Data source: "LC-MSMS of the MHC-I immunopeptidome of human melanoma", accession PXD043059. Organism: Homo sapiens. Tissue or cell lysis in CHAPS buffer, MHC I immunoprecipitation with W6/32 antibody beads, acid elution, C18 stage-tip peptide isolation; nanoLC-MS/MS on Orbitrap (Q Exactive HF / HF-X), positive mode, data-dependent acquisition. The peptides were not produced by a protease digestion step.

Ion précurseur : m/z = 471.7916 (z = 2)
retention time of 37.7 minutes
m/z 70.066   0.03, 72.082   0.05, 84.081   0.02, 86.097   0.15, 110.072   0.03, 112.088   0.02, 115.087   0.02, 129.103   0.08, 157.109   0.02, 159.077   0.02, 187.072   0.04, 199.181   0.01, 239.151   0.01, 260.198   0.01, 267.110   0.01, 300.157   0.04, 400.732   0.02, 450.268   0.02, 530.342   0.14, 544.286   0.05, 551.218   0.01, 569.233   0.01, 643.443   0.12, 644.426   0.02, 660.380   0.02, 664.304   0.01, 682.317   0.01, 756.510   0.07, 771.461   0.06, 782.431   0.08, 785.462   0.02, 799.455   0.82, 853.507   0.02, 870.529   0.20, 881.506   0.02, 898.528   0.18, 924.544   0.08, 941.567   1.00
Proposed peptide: GEIIGKRGI (85%); alternatively another sequence or form (15%)
PTMs: none
Molecular formula: C41H75N13O12
Calculated monoisotopic mass: 941.5658 Da
Precursor error: +3.0 ppm
Explained intensity: 14%
Bond coverage: 3 of 8
Protein match: ATP synthase F(0) complex subunit g, mitochondrial (ATP5MG, O75964)
Taxon: Homo sapiens
Order not fixed by the main ion series: G1-E2, G5-I9
Annotated peaks: 84.081 (imm. K-NH3), 86.097 (imm. L/I), 112.088 (imm. R-NH3), 159.077 (a2), 187.072 (b2), 300.157 (b3), 530.342 (y5), 756.510 (y7)